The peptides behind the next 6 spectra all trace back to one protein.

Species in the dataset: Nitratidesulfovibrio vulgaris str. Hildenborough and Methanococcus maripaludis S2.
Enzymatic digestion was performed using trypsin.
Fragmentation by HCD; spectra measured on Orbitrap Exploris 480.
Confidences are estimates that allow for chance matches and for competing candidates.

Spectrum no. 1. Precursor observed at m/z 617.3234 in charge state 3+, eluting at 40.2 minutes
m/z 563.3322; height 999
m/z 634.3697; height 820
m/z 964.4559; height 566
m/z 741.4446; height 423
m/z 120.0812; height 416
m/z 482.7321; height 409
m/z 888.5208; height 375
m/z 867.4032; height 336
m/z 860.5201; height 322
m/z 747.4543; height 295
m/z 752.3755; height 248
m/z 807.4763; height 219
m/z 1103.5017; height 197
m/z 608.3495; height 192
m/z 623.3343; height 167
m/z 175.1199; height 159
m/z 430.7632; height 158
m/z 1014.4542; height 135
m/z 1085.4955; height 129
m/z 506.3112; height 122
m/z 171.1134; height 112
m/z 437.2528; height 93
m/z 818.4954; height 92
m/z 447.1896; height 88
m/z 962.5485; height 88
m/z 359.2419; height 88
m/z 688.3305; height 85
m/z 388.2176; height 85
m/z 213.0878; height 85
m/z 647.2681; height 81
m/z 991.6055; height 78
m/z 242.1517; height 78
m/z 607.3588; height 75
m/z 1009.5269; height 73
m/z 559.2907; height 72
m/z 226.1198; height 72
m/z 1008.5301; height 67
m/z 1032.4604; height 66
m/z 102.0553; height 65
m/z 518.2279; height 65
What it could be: {"LGAPGYEAEGSALAGFLAR": "99%"}
Peak assignments:
mz,ion
563.3322,y5
634.3697,y6
120.0812,immonium F
747.4543,y7
1103.5017,b12
175.1199,y1
1014.4542,b11-H2O
1085.4955,b12-H2O
506.3112,y4
171.1134,b2
818.4954,y8
447.1896,internal PGYE
962.5485,y10
359.2419,y3
688.3305,b7
647.2681,internal PGYEAE
242.1517,b3
559.2907,b6
226.1198,internal GAP
1032.4604,b11
102.0553,immonium E
518.2279,internal PGYEA
Probable co-eluting peptide: FGRLPLGFPDEWVYR (3+, m/z 617.99): y3 437.2528, y4 623.3343, b7 741.4446, y5 752.3755, y6 867.4032, y7 964.4559

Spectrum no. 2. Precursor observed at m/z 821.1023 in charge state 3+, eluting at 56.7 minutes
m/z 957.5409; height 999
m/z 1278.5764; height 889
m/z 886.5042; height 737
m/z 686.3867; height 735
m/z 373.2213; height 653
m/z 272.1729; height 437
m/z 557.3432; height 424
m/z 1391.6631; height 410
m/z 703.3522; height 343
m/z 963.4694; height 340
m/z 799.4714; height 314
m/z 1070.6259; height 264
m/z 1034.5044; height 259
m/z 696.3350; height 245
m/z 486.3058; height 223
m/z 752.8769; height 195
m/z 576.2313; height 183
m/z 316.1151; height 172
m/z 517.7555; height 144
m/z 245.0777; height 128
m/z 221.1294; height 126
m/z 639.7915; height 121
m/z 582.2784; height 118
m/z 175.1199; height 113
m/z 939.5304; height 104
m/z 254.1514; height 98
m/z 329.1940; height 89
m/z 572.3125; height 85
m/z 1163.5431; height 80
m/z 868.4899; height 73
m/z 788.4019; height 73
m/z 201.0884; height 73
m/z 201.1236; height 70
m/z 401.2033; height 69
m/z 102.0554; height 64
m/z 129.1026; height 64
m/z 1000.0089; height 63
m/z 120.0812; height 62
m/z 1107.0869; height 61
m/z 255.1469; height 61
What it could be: {"LPFVDMPYAEDLIASLEALTPR": "95%"}
Peak assignments:
mz,ion
957.5409,y9
1278.5764,b11
886.5042,y8
686.3867,y6
373.2213,y3
272.1729,y2
557.3432,y5
1391.6631,b12
703.3522,b6
963.4694,b8
799.4714,y7
1070.6259,y10
1034.5044,b9
486.3058,y4
576.2313,internal PYAED
316.1151,internal AED
245.0777,internal ED
175.1199,y1
939.5304,y9-H2O
572.3125,b5
1163.5431,b10
868.4899,y8-H2O
201.0884,internal AE
201.1236,internal SL
401.2033,internal ASLE
102.0554,immonium E
120.0812,immonium F
255.1469,y2-NH3

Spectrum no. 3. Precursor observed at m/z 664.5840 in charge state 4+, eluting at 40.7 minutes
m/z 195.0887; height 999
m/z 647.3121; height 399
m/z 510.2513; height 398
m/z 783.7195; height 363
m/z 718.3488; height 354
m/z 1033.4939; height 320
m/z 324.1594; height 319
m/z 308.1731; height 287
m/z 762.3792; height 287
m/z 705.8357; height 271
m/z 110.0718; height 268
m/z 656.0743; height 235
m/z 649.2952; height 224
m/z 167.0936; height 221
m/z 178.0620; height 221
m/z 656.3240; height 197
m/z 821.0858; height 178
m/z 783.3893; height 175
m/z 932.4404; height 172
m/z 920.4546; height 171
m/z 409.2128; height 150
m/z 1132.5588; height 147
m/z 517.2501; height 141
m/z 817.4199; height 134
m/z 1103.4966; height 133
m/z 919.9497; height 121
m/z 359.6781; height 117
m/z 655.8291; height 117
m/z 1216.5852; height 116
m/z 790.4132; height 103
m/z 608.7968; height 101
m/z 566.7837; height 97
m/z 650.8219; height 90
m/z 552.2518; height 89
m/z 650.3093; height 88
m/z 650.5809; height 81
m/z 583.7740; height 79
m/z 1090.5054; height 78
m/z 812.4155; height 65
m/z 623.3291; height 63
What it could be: {"GHLGESWRENMLLVTDVAHGFMR": "99%"}
Peak assignments:
mz,ion
195.0887,b2
647.3121,y5
510.2513,y4
783.7195,y20^3 isotope
718.3488,y6
1033.4939,y9
324.1594,y5^2
308.1731,b3
762.3792,b13^2
705.8357,b12^2
110.0718,immonium H
649.2952,b11^2
167.0936,a2
821.0858,y21^3
783.3893,y20^3
932.4404,y8
920.4546,b16^2 isotope
409.2128,y7^2
1132.5588,y10
517.2501,y9^2
817.4199,y7
919.9497,b16^2
359.6781,y6^2
566.7837,y10^2
583.7740,b10^2
623.3291,y11^2

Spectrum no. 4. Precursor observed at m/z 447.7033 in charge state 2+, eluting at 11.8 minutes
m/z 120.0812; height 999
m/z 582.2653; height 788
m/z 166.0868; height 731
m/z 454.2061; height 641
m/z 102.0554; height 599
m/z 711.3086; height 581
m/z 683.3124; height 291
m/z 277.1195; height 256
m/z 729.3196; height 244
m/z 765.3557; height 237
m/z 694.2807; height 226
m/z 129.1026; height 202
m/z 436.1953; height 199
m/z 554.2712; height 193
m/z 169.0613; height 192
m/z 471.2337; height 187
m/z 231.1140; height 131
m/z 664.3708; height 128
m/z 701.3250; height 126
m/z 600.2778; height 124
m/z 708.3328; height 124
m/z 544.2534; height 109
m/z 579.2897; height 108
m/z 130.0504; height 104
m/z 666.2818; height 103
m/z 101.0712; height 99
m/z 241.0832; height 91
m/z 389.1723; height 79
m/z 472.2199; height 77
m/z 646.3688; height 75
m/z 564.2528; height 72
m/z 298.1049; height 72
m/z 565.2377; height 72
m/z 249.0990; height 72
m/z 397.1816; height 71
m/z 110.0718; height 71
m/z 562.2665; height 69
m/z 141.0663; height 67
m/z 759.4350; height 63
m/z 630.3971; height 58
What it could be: {"EGERQEF": "99%"}
Peak assignments:
mz,ion
120.0812,immonium F
582.2653,b5-H2O
166.0868,y1
454.2061,b4-H2O
102.0554,a1
711.3086,b6-H2O
277.1195,y2-H2O
729.3196,b6
765.3557,y6
169.0613,b2-H2O
471.2337,internal GERQ
701.3250,a6
600.2778,b5
708.3328,y5
579.2897,y4
101.0712,immonium Q
472.2199,b4
298.1049,b3-H2O
562.2665,y4-NH3

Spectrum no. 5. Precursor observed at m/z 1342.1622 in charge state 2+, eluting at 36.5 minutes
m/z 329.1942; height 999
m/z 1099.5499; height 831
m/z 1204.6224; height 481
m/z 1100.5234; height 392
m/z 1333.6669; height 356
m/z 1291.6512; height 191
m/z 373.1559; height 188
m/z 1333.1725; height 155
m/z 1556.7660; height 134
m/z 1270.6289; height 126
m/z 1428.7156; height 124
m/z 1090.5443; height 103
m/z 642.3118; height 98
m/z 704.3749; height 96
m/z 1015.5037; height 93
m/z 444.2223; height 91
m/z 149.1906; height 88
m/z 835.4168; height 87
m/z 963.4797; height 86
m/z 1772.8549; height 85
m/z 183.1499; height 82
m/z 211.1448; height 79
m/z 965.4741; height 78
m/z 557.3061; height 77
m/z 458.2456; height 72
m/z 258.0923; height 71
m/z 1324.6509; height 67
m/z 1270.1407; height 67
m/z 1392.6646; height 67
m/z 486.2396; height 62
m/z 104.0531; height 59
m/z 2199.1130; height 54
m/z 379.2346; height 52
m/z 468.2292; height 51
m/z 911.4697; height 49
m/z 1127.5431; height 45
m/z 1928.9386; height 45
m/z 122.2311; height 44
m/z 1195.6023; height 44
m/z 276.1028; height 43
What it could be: {"GSMPLPATGVTDQHSLQQMFLDGPR": "99%"}
Peak assignments:
mz,ion
329.1942,y3
1099.5499,y20^2
1204.6224,y10
1291.6512,y11
373.1559,b4
1556.7660,y13
1428.7156,y12
1090.5443,y20-H2O^2
704.3749,y6
1015.5037,y18^2
444.2223,y4
835.4168,y7
963.4797,y8
1772.8549,y15
183.1499,internal PL-CO
211.1448,internal PL
557.3061,y5
458.2456,a5
258.0923,b3-H2O
1270.1407,y23^2
1392.6646,b14
486.2396,b5
104.0531,immonium M
379.2346,internal PLPA
468.2292,b5-H2O
911.4697,b10
1127.5431,b12
1928.9386,y17
1195.6023,y22-H2O^2
276.1028,b3

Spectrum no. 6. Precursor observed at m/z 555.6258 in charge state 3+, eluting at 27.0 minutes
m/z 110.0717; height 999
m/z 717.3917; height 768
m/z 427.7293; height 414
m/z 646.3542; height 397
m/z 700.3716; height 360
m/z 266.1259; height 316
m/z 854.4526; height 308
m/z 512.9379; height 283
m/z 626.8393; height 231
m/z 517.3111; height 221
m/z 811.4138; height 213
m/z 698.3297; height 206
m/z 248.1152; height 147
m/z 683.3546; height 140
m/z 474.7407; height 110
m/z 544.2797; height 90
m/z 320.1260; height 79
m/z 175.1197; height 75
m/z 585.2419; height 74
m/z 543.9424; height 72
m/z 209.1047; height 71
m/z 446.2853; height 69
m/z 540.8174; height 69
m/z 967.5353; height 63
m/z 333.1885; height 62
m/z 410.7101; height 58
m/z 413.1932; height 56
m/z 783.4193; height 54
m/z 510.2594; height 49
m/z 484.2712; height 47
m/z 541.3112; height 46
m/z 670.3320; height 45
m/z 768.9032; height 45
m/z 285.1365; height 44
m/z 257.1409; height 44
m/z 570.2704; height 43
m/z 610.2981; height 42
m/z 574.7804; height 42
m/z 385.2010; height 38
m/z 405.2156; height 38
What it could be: {"GAHFGDLLHAEALGTR": "99%"}
Peak assignments:
mz,ion
110.0717,immonium H
717.3917,y7
427.7293,y8^2
646.3542,y6
700.3716,y13^2
266.1259,b3
854.4526,y8
512.9379,y14^3
626.8393,y12^2
517.3111,y5
811.4138,b8
698.3297,b7
248.1152,b3-H2O
474.7407,b9^2
320.1260,internal FGD
175.1197,y1
585.2419,b6
209.1047,internal AH
540.8174,y10^2
967.5353,y9
333.1885,y3
413.1932,b4
783.4193,a8
510.2594,b10^2
484.2712,y9^2
670.3320,a7
768.9032,y14^2
285.1365,internal HF
257.1409,internal HF-CO
610.2981,b12^2
574.7804,b11^2
385.2010,a4

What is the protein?
Glucose-6-phosphate isomerase (pgi, Q725H4, Nitratidesulfovibrio vulgaris).

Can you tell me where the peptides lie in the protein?
LPFVDMPYAEDLIASLEALTPR (45-66), GHLGESWRENMLLVTDVAHGFMR (156-178), GSMPLPATGVTDQHSLQQMFLDGPR (290-314), GAHFGDLLHAEALGTR (345-360), LGAPGYEAEGSALAGFLAR (422-440), EGERQEF (441-447).

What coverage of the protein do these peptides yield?
A total of 112 of 447 residues (25%).